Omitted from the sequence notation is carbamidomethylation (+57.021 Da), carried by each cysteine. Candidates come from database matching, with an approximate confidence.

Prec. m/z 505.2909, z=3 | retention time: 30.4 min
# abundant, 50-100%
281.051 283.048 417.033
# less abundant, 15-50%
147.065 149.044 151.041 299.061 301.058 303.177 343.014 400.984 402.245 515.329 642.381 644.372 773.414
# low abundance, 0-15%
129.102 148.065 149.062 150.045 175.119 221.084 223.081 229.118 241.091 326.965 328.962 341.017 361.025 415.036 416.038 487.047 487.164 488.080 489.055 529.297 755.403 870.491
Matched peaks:
y1: 175.119
y2: 303.177
y3: 402.245
y4: 515.329
b5: 529.297
b6: 642.381
y5: 644.372
y6-H2O: 755.403
y6: 773.414
b8: 870.491
Match: AKLESLVEELVQR, 0.99
Mods: none | Calculated monoisotopic mass: 1512.8512 Da | Mass error: -0.2 ppm | Explained intensity: 23% | Cleavages seen: 8 of 12 | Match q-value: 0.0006 | Measured neutral mass: 1512.851 Da | Order not shown by the fragments: A1-S5

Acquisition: Conditions of this sample: material: biological traces on historical clothing; extract: SDS-PAGE single band, trypsin digest. Peptides were produced with trypsin as the protease. Source instrument: Orbitrap Astral.